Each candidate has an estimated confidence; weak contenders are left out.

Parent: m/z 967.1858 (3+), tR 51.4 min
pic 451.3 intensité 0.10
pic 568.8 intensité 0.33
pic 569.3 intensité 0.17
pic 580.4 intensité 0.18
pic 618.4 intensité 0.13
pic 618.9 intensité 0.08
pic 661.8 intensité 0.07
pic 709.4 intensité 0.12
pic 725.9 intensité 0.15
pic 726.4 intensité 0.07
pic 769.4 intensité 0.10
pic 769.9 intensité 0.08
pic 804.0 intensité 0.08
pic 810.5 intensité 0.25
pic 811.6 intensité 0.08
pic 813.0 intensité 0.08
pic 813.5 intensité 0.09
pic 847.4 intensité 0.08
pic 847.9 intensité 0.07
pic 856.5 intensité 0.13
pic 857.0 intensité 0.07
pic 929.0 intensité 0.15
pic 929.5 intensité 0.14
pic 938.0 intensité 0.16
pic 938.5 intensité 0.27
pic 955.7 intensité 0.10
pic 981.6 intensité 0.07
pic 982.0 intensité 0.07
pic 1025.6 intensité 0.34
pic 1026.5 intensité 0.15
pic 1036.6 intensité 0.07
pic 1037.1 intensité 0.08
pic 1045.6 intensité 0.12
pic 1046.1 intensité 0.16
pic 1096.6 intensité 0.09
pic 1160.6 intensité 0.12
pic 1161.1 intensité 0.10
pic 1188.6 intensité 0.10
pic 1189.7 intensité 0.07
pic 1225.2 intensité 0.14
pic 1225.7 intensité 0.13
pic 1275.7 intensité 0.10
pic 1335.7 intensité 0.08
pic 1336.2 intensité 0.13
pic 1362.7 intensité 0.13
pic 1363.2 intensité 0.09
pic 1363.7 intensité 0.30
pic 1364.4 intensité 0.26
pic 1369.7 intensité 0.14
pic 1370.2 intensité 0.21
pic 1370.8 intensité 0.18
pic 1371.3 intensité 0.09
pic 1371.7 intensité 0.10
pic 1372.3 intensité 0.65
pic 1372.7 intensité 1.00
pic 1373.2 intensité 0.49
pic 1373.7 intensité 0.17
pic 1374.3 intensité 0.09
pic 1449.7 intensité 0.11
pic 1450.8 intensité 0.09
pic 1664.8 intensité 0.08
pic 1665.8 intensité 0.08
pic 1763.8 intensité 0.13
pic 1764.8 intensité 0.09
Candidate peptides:
#1 (tmtpro)-GVQK(tmtpro)DVSQSSSYSQTEEK(tmtpro) (99%)
PTMs: a TMTpro tag on the N-terminus, a TMTpro tag on K4 and a TMTpro tag on K18; Elemental formula: C105[13C]21H206N26[15N]6O44; Error: -1.3 ppm; Share of listed intensity explained: 43%; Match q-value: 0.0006; From protein: Semenogelin II (A0A5F8AN13); Species: Macaca mulatta; Precursor neutral mass: 2898.536 Da; Stretches of unproven order: G1-D5
Explained peaks:
451.3 → y1
568.8 → b5++
580.4 → y2
618.4 → b6++
661.8 → b7++
709.4 → y3
726.4 → b8++
769.4 → b9++
804.0 → b10-H2O++
810.5 → y4
811.6 → y4 isotope
813.0 → b10++
856.5 → b11++
929.0 → b12-H2O++
938.0 → b12++
938.5 → y5
982.0 → b13++
1025.6 → y6
1026.5 → y6 isotope
1036.6 → b14-H2O++
1045.6 → b14++
1096.6 → b15++
1160.6 → b16++
1188.6 → y7
1189.7 → y7 isotope
1225.2 → b17++
1275.7 → y8
1362.7 → y9
1449.7 → y10
1664.8 → y12
1665.8 → y12 isotope
1763.8 → y13
1764.8 → y13 isotope

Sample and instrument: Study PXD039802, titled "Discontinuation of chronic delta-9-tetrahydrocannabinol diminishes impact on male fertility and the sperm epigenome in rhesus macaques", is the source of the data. Sample organism: Macaca mulatta. Sample conditions: run type: fraction series; material: seminal fluid; mixed conditions: pre-THC, moderate THC, heavy THC and post-discontinuation samples plus pooled reference. The protease used was trypsin. Spectrometer: Orbitrap Fusion. Fragments were measured at unit resolution, so match them within 0.5 m/z.